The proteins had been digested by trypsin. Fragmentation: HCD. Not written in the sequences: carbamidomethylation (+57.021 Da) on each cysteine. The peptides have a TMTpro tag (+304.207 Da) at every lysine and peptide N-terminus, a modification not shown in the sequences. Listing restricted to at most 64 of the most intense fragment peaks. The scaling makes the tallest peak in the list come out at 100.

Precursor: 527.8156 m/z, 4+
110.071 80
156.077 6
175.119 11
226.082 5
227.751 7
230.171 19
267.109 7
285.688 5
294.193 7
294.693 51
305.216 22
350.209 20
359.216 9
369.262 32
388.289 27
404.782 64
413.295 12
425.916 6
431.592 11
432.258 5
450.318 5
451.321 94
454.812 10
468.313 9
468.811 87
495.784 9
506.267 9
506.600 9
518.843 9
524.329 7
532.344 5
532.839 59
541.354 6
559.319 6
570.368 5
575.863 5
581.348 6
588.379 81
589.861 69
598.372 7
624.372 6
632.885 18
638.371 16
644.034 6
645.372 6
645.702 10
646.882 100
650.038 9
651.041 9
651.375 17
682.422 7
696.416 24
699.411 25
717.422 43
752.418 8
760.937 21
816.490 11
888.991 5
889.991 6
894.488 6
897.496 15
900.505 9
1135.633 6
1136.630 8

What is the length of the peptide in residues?
It has 10 residues.

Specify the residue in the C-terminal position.
K = lysine.

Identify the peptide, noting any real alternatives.
KAQQNNVEHK
How sure: firm
Could also be: none

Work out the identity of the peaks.
646.882 -> b6^2, 451.321 -> y1, 468.811 -> b3^2, 588.379 -> y2, 110.071 -> H immonium, 589.861 -> b5^2, 404.782 -> b2^2, 532.839 -> b4^2, 294.693 -> y2^2, 717.422 -> y3, 369.262 -> b1^2, 699.411 -> y3-H2O, 696.416 -> b7^2, 305.216 -> cleaved tag, 760.937 -> b8^2, 350.209 -> y3-H2O^2, 638.371 -> b6-NH3^2, 816.490 -> y4, 359.216 -> y3^2, 752.418 -> b8-NH3^2, 524.329 -> b4-NH3^2, 267.109 -> int EH, 581.348 -> b5-NH3^2, 570.368 -> y2-H2O

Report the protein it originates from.
Small ribosomal subunit protein eS7 (RPS7, P62081), residues 160 to 169.

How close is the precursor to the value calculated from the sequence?
Calc. m/z 527.8153, error +0.6 ppm.

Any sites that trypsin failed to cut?
1: after K1.